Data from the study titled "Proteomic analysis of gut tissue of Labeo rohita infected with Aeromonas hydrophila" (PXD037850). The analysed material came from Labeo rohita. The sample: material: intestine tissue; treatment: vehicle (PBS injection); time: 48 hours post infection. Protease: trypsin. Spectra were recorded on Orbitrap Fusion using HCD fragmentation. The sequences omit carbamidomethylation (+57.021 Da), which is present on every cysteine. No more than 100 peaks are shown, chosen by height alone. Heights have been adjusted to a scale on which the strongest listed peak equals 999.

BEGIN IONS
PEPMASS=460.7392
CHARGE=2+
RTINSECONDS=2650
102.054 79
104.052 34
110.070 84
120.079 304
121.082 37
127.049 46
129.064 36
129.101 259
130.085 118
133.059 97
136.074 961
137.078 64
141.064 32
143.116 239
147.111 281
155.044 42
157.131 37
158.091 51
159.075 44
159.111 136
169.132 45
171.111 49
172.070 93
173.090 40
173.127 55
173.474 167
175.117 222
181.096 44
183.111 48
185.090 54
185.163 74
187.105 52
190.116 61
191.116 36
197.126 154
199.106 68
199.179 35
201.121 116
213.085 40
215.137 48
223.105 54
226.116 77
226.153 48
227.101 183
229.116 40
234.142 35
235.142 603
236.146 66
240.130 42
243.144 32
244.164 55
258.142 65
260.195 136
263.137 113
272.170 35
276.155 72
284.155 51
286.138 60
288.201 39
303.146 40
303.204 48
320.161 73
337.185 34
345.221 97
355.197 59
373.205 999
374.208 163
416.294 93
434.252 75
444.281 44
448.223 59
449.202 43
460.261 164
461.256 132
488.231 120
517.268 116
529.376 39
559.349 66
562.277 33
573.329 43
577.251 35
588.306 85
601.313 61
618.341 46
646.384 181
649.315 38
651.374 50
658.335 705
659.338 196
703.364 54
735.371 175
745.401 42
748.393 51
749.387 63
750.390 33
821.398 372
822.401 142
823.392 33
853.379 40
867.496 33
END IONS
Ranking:
1. VYGLDPEK | very high, 99%
Molecular formula: C42H65N9O14 | Calculated mass: 919.4651 Da | Backbone bonds with an ion: 7 of 7 | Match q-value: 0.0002 | From protein: Serine hydroxymethyltransferase (ROHU_013507, A0A498L5W2) | Observed mass: 919.464 Da | Order taken from the database: none
What each peak is:
  373.205 y3
  136.074 imm. Y
  658.335 y6
  235.142 a2
  821.398 y7
  147.111 y1
  129.101 y1-H2O
  143.116 internal-GL-CO
  659.338 y6 13C
  227.101 internal-PE
  374.208 y3 13C
  822.401 y7 13C
  488.231 y4
  130.085 y1-NH3
  201.121 internal-LD-CO
  263.137 b2
  102.054 imm. E
  320.161 b3
  276.155 y2
  199.106 internal-PE-CO
  236.146 a2 13C
  258.142 y2-H2O
  137.078 imm. Y 13C
  601.313 y5
  286.138 internal-GLD
  355.197 y3-H2O
  185.090 internal-DP-CO
  171.111 internal-GL
  449.202 internal-YGLD
  213.085 internal-DP
  229.116 internal-LD